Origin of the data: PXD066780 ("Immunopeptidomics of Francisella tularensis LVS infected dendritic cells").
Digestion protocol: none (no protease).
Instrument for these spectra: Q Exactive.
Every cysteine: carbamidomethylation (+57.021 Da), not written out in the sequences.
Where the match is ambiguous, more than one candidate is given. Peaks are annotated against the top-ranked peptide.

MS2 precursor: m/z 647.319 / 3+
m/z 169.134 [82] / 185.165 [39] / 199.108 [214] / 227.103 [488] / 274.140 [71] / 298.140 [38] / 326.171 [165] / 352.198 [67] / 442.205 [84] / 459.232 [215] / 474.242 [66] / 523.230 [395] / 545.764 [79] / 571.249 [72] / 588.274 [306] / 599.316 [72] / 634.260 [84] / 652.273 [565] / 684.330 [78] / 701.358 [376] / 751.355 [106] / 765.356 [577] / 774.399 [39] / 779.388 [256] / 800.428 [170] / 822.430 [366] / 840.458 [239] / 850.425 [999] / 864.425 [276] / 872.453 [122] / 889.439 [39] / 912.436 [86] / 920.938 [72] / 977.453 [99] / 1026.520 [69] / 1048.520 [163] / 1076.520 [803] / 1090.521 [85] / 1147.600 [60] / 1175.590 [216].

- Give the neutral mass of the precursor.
  The calculation (m/z − 1.00728) × 3 returns 1938.935 Da.

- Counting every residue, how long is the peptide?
  The peptide has 17 residues.

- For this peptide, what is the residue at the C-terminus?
  N = asparagine.

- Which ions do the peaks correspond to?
  m/z 523.230: y4
m/z 652.273: y5
m/z 765.356: y6
m/z 864.425: y7
m/z 1090.521: y9
m/z 545.764: y9^2+
m/z 920.938: y16^2+
m/z 779.388: b7
m/z 850.425: b8
m/z 474.242: b9^2+
m/z 1076.520: b10
m/z 1175.590: b11
m/z 459.232: y4-CH4SO
m/z 588.274: y5-CH4SO
m/z 634.260: y5-H2O
m/z 701.358: y6-CH4SO
m/z 800.428: y7-CH4SO
m/z 1026.520: y9-CH4SO
m/z 822.430: a8
m/z 1048.520: a10
m/z 1147.600: a11
m/z 199.108: int(PE-CO)
m/z 227.103: int(PE)
m/z 298.140: int(APE)
m/z 326.171: int(PEV)

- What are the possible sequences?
  VGTARYMAPEVLESRM(ox)N
Match confidence: high, 99%